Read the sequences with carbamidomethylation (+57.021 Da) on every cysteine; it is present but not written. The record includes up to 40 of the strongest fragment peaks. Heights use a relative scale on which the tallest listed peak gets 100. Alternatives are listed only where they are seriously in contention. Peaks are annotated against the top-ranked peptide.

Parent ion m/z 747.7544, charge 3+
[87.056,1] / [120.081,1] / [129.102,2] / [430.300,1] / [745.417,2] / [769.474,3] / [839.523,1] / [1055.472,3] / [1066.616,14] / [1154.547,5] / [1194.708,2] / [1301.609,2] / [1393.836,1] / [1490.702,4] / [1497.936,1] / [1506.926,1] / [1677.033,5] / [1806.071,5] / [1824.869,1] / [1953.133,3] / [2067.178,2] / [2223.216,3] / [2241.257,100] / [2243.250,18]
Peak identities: y4 = 430.30, y7 +PIE = 769.47, y10 +PEA = 1066.62, y11 +K = 1194.71, y13 +AK = 1393.84, y14 +I = 1506.93, y16 +GL = 1677.03, y17 +E = 1806.07, y18 +F = 1953.13, y19 +N = 2067.18, y1-H2O = 129.10, precursor = 2241.26, imm(N) = 87.06, imm(F) = 120.08
Rank 1: SSNFEGLIAKKPEAPIEIAVK
ID confidence: 99%
Alternatives: n/a
Chemical formula: C102H169N25O31 | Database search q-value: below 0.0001 | Species: Pseudomonas fluorescens

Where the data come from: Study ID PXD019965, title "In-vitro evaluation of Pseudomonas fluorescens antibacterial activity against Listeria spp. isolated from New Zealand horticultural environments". The biological material was derived from Pseudomonas fluorescens. Experimental condition: material: cells; medium: BHI broth; time: 24 h growth; extract: whole-cell lysate, tryptic digest. The proteins underwent trypsin digestion. The instrument in this experiment was TripleTOF 6600.